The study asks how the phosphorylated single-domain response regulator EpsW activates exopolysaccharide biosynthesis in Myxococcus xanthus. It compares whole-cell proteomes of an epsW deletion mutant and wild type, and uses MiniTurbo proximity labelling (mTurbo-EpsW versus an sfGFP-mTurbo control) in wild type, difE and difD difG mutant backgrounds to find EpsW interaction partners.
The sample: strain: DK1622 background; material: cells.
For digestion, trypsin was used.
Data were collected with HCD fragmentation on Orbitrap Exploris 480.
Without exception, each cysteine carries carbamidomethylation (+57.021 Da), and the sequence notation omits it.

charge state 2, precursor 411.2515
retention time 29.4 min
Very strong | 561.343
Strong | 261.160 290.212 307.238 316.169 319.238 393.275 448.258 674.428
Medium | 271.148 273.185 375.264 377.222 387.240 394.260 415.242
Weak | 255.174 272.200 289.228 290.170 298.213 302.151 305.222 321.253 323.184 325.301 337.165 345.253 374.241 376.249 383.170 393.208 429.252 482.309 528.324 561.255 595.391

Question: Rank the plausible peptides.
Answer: FLLAMVK (good)

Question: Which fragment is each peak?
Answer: 261.160: b2, 298.213: int LLA, 302.151: int AMV, 316.169: int LAM, 374.241: b3, 377.222: y3, 429.252: int LLAM, 448.258: y4, 561.343: y5, 674.428: y6

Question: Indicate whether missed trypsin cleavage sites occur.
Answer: No.

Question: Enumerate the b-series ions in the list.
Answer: b2 and b3.

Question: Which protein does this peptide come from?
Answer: histidine kinase (MXAN_2785, Q1D8M1), residues 516 to 522.

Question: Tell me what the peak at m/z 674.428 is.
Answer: The ion y6 accounts for m/z 674.428: the last 6 residues (LLAMVK), charge 1+.